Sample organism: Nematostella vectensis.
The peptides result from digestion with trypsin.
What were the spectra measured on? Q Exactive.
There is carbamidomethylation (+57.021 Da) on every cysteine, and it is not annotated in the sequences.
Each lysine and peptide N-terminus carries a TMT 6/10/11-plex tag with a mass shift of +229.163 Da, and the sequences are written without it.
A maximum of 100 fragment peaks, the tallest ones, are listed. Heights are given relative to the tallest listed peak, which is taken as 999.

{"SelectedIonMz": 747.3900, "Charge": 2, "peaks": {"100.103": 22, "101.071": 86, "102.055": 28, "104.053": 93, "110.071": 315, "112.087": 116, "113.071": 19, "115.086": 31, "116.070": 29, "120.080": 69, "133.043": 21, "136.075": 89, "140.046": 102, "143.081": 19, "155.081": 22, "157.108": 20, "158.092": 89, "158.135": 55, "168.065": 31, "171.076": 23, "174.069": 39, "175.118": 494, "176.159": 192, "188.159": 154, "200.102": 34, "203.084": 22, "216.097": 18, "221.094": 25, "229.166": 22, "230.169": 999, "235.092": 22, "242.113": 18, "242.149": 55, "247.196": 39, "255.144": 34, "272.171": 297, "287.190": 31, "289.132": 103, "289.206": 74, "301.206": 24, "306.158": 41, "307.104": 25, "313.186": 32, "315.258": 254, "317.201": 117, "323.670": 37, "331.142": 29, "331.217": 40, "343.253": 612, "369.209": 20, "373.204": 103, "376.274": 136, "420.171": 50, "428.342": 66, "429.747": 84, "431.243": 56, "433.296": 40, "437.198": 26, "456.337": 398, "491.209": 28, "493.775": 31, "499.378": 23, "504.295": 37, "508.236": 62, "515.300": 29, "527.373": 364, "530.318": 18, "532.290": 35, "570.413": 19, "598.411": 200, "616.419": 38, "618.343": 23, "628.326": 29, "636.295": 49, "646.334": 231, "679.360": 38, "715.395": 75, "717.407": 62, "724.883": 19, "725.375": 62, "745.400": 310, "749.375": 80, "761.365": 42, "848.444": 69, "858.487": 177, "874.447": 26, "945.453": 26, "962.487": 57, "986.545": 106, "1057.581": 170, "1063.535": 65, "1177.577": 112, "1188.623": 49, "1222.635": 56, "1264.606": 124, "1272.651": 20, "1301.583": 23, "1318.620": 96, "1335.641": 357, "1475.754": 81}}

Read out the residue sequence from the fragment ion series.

A neutral mass of 1492.765 Da follows from the precursor at m/z 747.3900 with charge 2+.

Take water plus a proton (19.018) as the start and read the y series from the C-terminus:
y1 175.118: +156.100 = R
y2 306.158: +131.040 = M
y3 437.198: +131.040 = M
y4 508.236: +71.038 = A
y5 636.295: +128.059 = Q
y6 749.375: +113.080 = L/I
y7 848.444: +99.069 = V
y8 962.487: +114.043 = N
y9 1063.535: +101.048 = T
y10 1177.577: +114.042 = N
Final y -> MH+: 316.20 = S with the terminal +229.16

The b series goes from the N-terminus, and its starting value is a proton (1.007):
b1 317.201: +316.194 = S with the terminal +229.16
b2 431.243: +114.042 = N
b3 532.290: +101.047 = T
b4 646.334: +114.044 = N
b5 745.400: +99.066 = V
b6 858.487: +113.087 = L/I
b7 986.545: +128.058 = Q
b8 1057.581: +71.036 = A
b9 1188.623: +131.042 = M
The last b ion falls 287.14 short of MH+ minus water, which corresponds to a gap (could be M + R, or T + W, in either order)

Sequence matched: SNTNVLQAMMR (theoretical mass 1492.769 Da). The ladders do not distinguish L from I.

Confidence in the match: 0.99
Assigned peaks: 230.17 [tag ion], 175.12 [y1], 745.40 [b5], 646.33 [b4], 858.49 [b6], 1057.58 [b8], 317.20 [b1], 112.09 [imm. R-17], 1177.58 [y10], 986.55 [b7], 289.13 [y2-17], 104.05 [imm. M], 158.09 [y1-17], 101.07 [imm. Q], 749.38 [y6], 289.21 [a1], 848.44 [y7], 1063.54 [y9], 717.41 [a5], 508.24 [y4], 962.49 [y8], 431.24 [b2], 420.17 [y3-17], 1188.62 [b9], 636.30 [y5], 306.16 [y2], 504.30 [a3], 532.29 [b3], 313.19 [int(LQA)], 628.33 [b4-18], 331.14 [int(QAM)], 491.21 [y4-17], 945.45 [y8-17], 437.20 [y3], 618.34 [a4], 157.11 [y1-18]